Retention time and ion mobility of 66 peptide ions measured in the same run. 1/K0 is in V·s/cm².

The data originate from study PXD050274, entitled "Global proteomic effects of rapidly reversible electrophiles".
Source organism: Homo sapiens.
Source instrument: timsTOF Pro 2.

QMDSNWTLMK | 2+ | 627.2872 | 33.2 min | 0.907
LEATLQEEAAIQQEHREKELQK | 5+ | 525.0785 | 24.6 min | 0.795
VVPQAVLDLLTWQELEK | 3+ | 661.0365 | 52.1 min | 0.890
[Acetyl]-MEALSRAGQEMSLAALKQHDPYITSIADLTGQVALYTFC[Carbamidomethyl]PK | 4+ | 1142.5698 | 54.9 min | 1.137
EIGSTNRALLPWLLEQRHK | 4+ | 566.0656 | 35.5 min | 0.784
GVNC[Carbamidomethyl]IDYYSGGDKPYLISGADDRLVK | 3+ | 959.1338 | 34.1 min | 1.097
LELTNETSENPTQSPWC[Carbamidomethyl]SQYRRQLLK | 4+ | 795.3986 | 32.2 min | 0.944
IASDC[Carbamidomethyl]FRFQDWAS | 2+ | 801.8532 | 38.0 min | 0.990
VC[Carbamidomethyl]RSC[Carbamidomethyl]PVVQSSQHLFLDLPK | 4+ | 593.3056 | 34.3 min | 0.862
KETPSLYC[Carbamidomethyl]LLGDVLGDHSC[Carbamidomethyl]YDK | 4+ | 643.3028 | 46.3 min | 0.851
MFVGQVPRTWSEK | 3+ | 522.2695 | 30.6 min | 0.811
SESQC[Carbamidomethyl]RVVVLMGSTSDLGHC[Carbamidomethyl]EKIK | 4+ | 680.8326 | 28.7 min | 0.890
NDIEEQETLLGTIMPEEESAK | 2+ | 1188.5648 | 42.1 min | 1.225
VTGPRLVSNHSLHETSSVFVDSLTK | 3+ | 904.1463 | 31.6 min | 0.994
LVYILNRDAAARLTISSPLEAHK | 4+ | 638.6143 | 35.5 min | 0.868
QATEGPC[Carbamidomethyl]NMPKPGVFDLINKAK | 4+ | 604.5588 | 34.1 min | 0.888
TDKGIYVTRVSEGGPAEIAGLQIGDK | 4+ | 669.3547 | 34.3 min | 0.916
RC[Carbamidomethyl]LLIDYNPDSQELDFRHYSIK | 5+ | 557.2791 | 35.7 min | 0.806
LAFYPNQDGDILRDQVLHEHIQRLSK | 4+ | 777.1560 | 34.6 min | 0.948
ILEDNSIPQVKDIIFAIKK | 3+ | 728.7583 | 41.3 min | 0.966
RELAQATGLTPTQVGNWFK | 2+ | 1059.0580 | 38.1 min | 1.184
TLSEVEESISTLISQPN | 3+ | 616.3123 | 49.0 min | 0.880
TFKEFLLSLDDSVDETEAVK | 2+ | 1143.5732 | 44.4 min | 1.223
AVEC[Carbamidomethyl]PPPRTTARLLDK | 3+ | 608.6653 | 22.5 min | 0.803
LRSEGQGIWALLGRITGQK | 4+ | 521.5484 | 44.7 min | 0.816
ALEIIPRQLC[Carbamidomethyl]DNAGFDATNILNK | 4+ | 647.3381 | 41.6 min | 0.878
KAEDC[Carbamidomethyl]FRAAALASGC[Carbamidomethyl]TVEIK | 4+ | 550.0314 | 29.8 min | 0.844
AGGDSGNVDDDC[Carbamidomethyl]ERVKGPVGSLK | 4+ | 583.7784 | 22.5 min | 0.818
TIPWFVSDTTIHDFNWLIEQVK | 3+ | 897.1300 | 54.8 min | 0.951
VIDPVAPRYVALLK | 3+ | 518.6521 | 36.6 min | 0.842
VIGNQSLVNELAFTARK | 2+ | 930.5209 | 36.0 min | 1.152
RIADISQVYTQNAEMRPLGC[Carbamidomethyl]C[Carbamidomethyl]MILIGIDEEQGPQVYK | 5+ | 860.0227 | 43.5 min | 1.041
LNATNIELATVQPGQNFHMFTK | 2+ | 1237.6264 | 38.7 min | 1.254
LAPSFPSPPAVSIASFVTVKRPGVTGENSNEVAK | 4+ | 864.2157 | 41.2 min | 1.040
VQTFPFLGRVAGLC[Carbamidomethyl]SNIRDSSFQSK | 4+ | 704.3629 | 40.1 min | 0.924
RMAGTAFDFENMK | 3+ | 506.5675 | 31.6 min | 0.801
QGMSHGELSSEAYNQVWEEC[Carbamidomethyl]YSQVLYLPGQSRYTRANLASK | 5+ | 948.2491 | 38.9 min | 1.067
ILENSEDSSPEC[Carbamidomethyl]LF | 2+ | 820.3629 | 40.6 min | 1.012
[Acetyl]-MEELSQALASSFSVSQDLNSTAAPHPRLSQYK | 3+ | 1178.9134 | 50.1 min | 1.207
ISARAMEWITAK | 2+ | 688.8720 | 31.9 min | 0.952
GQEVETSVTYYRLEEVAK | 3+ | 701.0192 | 32.0 min | 0.941
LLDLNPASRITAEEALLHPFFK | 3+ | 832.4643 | 37.5 min | 0.997
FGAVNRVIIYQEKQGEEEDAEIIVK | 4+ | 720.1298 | 33.5 min | 0.929
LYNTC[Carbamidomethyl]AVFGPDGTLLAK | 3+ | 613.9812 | 39.0 min | 0.892
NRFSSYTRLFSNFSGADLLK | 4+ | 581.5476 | 41.0 min | 0.808
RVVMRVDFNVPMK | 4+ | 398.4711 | 31.2 min | 0.732
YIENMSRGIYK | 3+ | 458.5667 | 24.5 min | 0.739
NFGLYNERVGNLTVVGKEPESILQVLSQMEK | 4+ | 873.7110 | 48.5 min | 1.053
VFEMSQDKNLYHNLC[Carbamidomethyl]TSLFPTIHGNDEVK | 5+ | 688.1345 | 38.8 min | 0.939
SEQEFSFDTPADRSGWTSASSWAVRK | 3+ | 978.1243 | 35.6 min | 1.056
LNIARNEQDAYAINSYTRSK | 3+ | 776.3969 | 26.9 min | 0.987
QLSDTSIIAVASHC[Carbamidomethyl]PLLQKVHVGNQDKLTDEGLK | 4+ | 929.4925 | 48.9 min | 1.064
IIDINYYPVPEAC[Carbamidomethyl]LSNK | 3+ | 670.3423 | 39.5 min | 0.941
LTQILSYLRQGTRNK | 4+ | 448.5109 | 31.5 min | 0.710
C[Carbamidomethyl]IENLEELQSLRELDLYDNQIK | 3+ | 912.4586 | 42.3 min | 1.071
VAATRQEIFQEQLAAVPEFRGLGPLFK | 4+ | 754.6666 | 44.5 min | 0.959
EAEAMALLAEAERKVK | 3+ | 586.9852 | 36.7 min | 0.841
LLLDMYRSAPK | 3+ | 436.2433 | 31.9 min | 0.726
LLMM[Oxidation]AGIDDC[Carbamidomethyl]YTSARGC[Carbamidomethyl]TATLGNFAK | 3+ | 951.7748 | 36.3 min | 1.005
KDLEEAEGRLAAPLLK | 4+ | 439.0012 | 30.5 min | 0.756
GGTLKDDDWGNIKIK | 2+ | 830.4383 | 28.3 min | 1.044
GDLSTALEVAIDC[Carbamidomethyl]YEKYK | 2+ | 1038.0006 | 47.3 min | 1.248
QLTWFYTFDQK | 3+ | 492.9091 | 43.3 min | 0.744
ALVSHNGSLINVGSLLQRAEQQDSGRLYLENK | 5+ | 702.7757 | 39.7 min | 0.941
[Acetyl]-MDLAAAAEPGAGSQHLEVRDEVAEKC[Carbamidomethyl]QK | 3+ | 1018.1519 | 31.4 min | 1.073
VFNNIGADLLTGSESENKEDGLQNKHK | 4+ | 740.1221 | 31.7 min | 0.960